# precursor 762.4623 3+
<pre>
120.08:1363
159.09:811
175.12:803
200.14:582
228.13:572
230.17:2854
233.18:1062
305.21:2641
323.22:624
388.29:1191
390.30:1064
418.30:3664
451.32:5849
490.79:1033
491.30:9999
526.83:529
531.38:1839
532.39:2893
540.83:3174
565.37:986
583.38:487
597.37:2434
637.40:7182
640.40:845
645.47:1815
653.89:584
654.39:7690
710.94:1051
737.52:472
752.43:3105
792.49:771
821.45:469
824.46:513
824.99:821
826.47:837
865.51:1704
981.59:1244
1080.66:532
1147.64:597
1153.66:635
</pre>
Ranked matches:
* (tmtpro)-K(tmtpro)EDVINILDWK(tmtpro) | 0.99
Calculated monoisotopic mass: 2284.3613 Da
Precursor error: +1.7 ppm
Matched intensity: 64%
Protein match: Iron-responsive element-binding protein 2 (Ireb2, Q62751)
Residues: 61-71
Measured neutral mass: 2284.365 Da
Fragment ions:
* 451.32 = y1
* 637.40 = y2
* 752.43 = y3
* 865.51 = y4
* 737.52 = b1
* 981.59 = b3
* 491.30 = b3(2+)
* 1080.66 = b4
* 540.83 = b4(2+)
* 597.37 = b5(2+)
* 654.39 = b6(2+)
* 710.94 = b7(2+)
* 824.99 = b9(2+)
* 200.14 = internal IN-28
* 228.13 = internal IN
* 159.09 = Imm-W
* 305.21 = tag ion

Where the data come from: Biological source: Rattus norvegicus. Conditions of this sample: material: whole brain. The peptides result from digestion with trypsin. Mass spectrometer: Orbitrap Fusion. Fragmentation method: HCD.